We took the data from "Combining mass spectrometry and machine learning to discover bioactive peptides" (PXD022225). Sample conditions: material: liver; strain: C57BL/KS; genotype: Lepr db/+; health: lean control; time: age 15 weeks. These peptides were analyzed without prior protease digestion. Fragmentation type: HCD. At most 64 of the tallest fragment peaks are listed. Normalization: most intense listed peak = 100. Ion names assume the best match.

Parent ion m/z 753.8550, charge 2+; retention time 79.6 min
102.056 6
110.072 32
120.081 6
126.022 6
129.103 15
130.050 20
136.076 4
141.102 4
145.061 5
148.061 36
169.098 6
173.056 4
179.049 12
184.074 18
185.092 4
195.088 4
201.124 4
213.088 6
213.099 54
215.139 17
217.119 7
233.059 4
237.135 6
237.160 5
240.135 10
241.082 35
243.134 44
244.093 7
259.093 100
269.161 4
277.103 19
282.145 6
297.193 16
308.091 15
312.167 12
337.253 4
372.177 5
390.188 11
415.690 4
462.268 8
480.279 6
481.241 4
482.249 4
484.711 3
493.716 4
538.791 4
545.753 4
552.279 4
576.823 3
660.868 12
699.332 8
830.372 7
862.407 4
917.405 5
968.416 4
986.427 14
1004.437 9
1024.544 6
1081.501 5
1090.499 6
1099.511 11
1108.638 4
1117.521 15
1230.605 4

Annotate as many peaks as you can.
y1 +E 148.061; y2 +E 277.103; y3 +L 390.188; b2 +[-17.0265]-QK 240.135; b7 699.332; b8 +M 830.372; b8++ 415.690; b9 +S 917.405; b10 +S 1004.437; b11 +I 1117.521; b12 +L 1230.605; y1-H2O 130.050; y2-H2O 259.093; y3-H2O 372.177; b5-H2O 481.241; b6-H2O 552.279; b10-H2O 986.427; b10-H2O++ 493.716; b11-H2O 1099.511; imm. E 102.056

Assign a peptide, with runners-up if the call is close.
[-17.0265]-QKTGTAEMSSILEE 99%

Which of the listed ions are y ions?
y1, y2 and y3.